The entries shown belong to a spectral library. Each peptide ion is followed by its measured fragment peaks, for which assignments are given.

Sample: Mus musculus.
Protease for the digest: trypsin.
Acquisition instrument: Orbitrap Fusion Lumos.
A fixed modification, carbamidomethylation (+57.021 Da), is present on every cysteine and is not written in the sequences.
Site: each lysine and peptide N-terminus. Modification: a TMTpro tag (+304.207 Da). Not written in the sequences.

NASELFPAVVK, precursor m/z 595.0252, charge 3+
706.3685/100[b4+] 819.4521/74[b5+] 451.3196/73[y1+]
550.3880/61[y2+] 817.5458/38[y5+] 120.0806/35[Imm-F]
966.5198/30[b6+] 169.0969/28[internal PA] 649.4562/26[y3+]
268.1654/17[internal PAV] 720.4933/17[y4+] 717.4099/12
559.3154/12[b3-H2O+] 141.1020/12[internal PA-CO] 678.3745/11[a4+]
577.3259/11[b3+] 490.2940/11[b2+] 737.3813/10
791.4576/10[a5+] 688.3575/10[b4-H2O+] 230.1699/10
305.2141/10[tag ion] 850.4655/9 938.5253/9[a6+]
579.3781/8 618.3411/8 419.2570/7[b1+]
562.3515/6 816.4784/6 388.2877/5
285.0063/5 323.2247/4 110.0711/4
355.0689/4 136.0755/4 517.3666/3
418.2980/3 747.4174/3 680.4296/3
392.2461/3 801.4386/3[b5-H2O+] 357.0676/3
561.3676/3 240.1702/3 316.1654/3[internal FPA]
509.2713/3 564.4034/2 948.5071/2[b6-H2O+]
344.1274/2 339.2388/2 404.2827/2
175.1187/2 245.1281/2[internal FP] 232.1766/2
199.0711/2 676.3808/2 574.3877/2
299.0609/2 970.5055/2 692.4623/2
1626.8763/2 944.5341/2 443.1956/2
590.3474/2
Est. probability: 99%

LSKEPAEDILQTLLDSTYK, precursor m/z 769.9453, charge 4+
1478.8307/100[b8+] 1591.9139/52[b9+] 451.3188/49[y1+]
120.0803/25 548.3715/25 461.3030/23
1066.6725/20[b4+] 1704.9976/19[b10+] 614.3815/17[y2+]
1916.0944/15[b12-H2O+] 687.4173/15 136.0752/13[Imm-Y]
686.4139/13 305.2135/13[tag ion] 230.1695/12
159.0912/12 952.5176/12 805.4500/12
418.2972/12[b1+] 677.4135/11 841.3804/10
175.1183/10 458.3072/9 148.8614/9
1030.5642/9[y6+] 201.1227/9[internal DI-CO] 917.4867/8[y5+]
928.4123/8 1363.8021/8[b7+] 212.1023/8
1169.5535/8 629.3029/8 802.4596/7[y4+]
148.8817/7 775.4470/7 564.4022/6
573.3345/6 226.1180/6 673.4031/6[b7-H2O++]
715.4286/6[y3+] 617.8843/6[b6++] 229.1175/6[internal DI]
148.8514/5 659.4034/5[internal KEP] 323.2242/5
215.1385/5[internal TL] 404.2820/5 386.7472/5
1279.6700/5 1066.5592/5 918.5537/5
1934.1047/5[b12+] 148.8502/5 788.4351/5
902.5177/5 576.3673/5 413.1654/5[internal PAED]
110.0708/5 928.5395/4 173.1278/4
242.1491/4[internal LQ] 1563.9222/4[a9+] 790.4964/4
155.0809/4
Est. probability: 99%

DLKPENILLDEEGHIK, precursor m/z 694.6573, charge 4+
1232.7592/100 451.3190/85[y1+] 1305.7634/58[b6+]
965.6255/46[b3+] 564.4031/45[y2+] 1418.8484/41[b7+]
110.0707/31[Imm-H] 1531.9313/30[b8+] 1434.7399/29
230.1694/28 305.2135/24[tag ion] 420.2403/19[b1+]
565.3662/18 1760.0421/18[b10+] 701.4620/17[y3+]
538.3512/16 758.4828/16[y4+] 388.2881/16
341.1446/14[internal PEN] 376.2508/13 636.4048/13
452.2818/13 724.4515/13 489.3343/13
639.3965/13 1390.8514/12[a7+] 1645.0190/11[b9+]
195.0868/10[internal GH] 1503.9420/10[a8+] 1191.7220/9[b5+]
2773.7561/9 175.1182/9 2619.4761/9
810.5072/9 1131.5979/9[y7+] 2075.1499/8[b13+]
1233.6173/8 323.2238/8 232.1761/7
418.2979/7 659.3923/7 120.0802/7
1244.6810/7[y8+] 533.3245/6[b2+] 550.3513/6
1150.6414/6 1889.0859/5[b11+] 750.4902/5
851.5372/5 829.4536/5 454.2285/5[internal PENI]
749.4874/5 1012.6335/5 136.0750/5
1016.5698/5[y6+] 806.5006/5 1159.7195/5
167.0921/5[internal GH-CO] 648.3516/5 181.5869/5
931.4833/5 1924.9622/4 227.1017/4[internal PE]
223.1546/4
Est. probability: 99%

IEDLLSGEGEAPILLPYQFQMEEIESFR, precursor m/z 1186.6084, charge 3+
1703.7679/100[y13+] 775.4511/79[b4+] 888.5347/74[b5+]
662.3674/66[b3+] 211.1438/36[internal PI] 1418.7291/33[b11+]
183.1488/33[internal PI-CO] 975.5667/32[b6+] 1347.6931/31[b10+]
451.3196/25 1161.6289/22[b8+] 227.1023/21
418.2981/20[b1+] 324.2278/19[internal PIL] 389.1815/19[internal PYQ]
374.1706/18 1315.5959/18[y10+] 409.2191/17[y3+]
1014.5769/16[b7-H2O+] 233.1280/15 1040.4698/15[y8+]
651.3441/14[y5+] 187.0710/14[internal GE] 1816.8521/13[y14+]
1168.5277/13[y9+] 780.3884/13[y6+] 957.5560/12[b6-H2O+]
550.3879/11 175.1186/11[y1+] 547.3405/10[b2+]
1218.6512/10[b9+] 1032.5869/10[b7+] 230.1698/9
1443.6515/9[y11+] 538.2615/9[y4+] 305.2140/9[tag ion]
909.4300/8[y7+] 261.1229/8[y4-NH3++] 120.0805/8[Imm-F]
138.0547/8 1319.6978/7[a10+] 258.1074/7[internal GEA]
1329.6849/7[b10-H2O+] 346.1758/6 390.3032/6[a1+]
274.1030/6[internal SGE] 199.1074/6 276.1339/6[internal QF]
136.0755/6[Imm-Y] 1143.6198/5[b8-H2O+] 536.2497/5[internal PYQF]
1606.7164/5[y12+] 169.0969/5[internal AP] 1426.6321/5[y11-NH3+]
860.5406/5[a5+] 664.3086/5[internal PYQFQ] 1053.4333/5
1929.9375/5[y15+] 244.0923/5[internal GEG] 322.1872/5[y2+]
387.1659/4 556.2758/4 1151.5049/4[y9-NH3+]
425.2390/4
Est. probability: 99%